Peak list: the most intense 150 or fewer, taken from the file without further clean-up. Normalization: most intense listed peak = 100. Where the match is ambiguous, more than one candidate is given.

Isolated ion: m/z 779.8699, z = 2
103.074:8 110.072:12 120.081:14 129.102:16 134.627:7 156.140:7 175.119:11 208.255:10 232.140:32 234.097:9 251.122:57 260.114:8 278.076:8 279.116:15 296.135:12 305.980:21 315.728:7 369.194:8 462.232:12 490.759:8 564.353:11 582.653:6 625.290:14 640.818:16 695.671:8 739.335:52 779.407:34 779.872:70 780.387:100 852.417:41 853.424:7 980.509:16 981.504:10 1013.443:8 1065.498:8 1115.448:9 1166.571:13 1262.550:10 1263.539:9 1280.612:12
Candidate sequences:
* MFNGEKINYTEGR (confidence 99%)
Mods: none
Calculated monoisotopic mass: 1557.7246 Da
Precursor error: +0.4 ppm
Matched intensity: 54%
Bonds covered: 9 of 12
Protein: Glucose-6-phosphate isomerase (GPI, P06744)
Taxon: Homo sapiens
Precursor neutral mass: 1557.725 Da
Fragment annotation: 779.87 -> prec^2 | 251.12 -> a2 | 739.34 -> y6 | 852.42 -> y7 | 232.14 -> y2 | 640.82 -> y11^2 | 980.51 -> y8 | 279.12 -> b2 | 120.08 -> imm. F | 625.29 -> y5 | 1166.57 -> y10 | 1280.61 -> y11 | 462.23 -> y4 | 175.12 -> y1 | 981.50 -> y8 M+1 | 490.76 -> y8^2 | 853.42 -> y7 M+1

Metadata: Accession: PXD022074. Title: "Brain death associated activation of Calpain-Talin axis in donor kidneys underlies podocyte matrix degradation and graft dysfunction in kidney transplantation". The sample originates from Homo sapiens. Experimental condition: run type: fraction series; material: kidney cortex biopsy, pooled; fraction: gel slice 12. The proteins had been digested by trypsin. The experiment used Q Exactive HF as its mass spectrometer.